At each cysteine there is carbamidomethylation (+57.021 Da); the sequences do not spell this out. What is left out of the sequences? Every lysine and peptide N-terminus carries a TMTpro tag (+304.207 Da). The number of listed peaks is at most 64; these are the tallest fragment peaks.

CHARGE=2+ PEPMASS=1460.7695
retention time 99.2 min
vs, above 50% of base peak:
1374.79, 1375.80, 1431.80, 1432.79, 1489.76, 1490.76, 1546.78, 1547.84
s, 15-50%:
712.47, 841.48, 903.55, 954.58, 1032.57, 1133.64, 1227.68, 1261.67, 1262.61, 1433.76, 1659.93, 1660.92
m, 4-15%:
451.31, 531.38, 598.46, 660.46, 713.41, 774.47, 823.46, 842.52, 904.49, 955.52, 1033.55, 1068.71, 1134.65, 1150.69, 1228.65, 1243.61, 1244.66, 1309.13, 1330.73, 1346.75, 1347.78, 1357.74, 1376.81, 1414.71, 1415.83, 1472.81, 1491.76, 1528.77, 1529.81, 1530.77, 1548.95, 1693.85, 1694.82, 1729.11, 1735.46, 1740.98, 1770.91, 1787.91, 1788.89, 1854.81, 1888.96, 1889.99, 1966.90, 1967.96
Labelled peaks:
| m/z | ion |
|---|---|
| 451.31 | y1 |
| 598.46 | y2 |
| 712.47 | y3 |
| 841.48 | y4 |
| 954.58 | y5 |
| 1227.68 | y7 |
| 1431.80 | y9 |
| 1546.78 | y10 |
| 1659.93 | y11 |
| 1787.91 | y12 |
| 1888.96 | y13 |
| 531.38 | b2 |
| 660.46 | b3 |
| 774.47 | b4 |
| 903.55 | b5 |
| 1032.57 | b6 |
| 1133.64 | b7 |
| 1261.67 | b8 |
| 1489.76 | b10 |
| 1693.85 | b12 |
| 1966.90 | b14 |
| 823.46 | y4-H2O |
| 1414.71 | y9-NH3 |
| 1770.91 | y12-NH3 |
| 1243.61 | b8-H2O |
| 1472.81 | b10-NH3 |
| 1346.75 | a9 |
| 1374.79 | y8 or b9 |
| 1529.81 | b11-NH3 or y10-NH3 |
| 713.41 | y3 iso1 |
| 842.52 | y4 iso1 |
| 904.49 | b5 iso1 |
| 955.52 | y5 iso1 |
| 1033.55 | b6 iso1 |
| 1134.65 | b7 iso1 |
| 1228.65 | y7 iso1 |
| 1262.61 | b8 iso1 |
| 1415.83 | y9-NH3 iso1 |
| 1432.79 | y9 iso1 |
| 1490.76 | b10 iso1 |
| 1547.84 | y10 iso1 |
| 1660.92 | y11 iso1 |
| 1694.82 | b12 iso1 |
| 1889.99 | y13 iso1 |
| 1967.96 | b14 iso1 |
Likeliest peptide: LLENEETQIN[+0.9840]GFCIIENFK [95%]
Modified residues: deamidation on N10
Calculated mass: 2919.5185 Da
Mass error: +2.0 ppm
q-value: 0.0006
Protein's organism: Homo sapiens
Neutral mass: 2919.524 Da
Stretches of unproven order: L1-L2, G11-F12, C13-I14

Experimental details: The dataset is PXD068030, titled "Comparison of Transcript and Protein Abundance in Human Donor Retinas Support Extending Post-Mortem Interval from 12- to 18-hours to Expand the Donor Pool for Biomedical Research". Sampled organism(s): Homo sapiens. Sample conditions: material: retina (macular punch inferior to fovea); mixed in multiplex: post-mortem interval 12 h and 18 h, 7 donors; fraction: high pH fraction 27% acetonitrile. Digestion protease: trypsin. The instrument was Orbitrap Eclipse, and the fragmentation method was CID. Expect fragment mass errors of up to 0.5 m/z.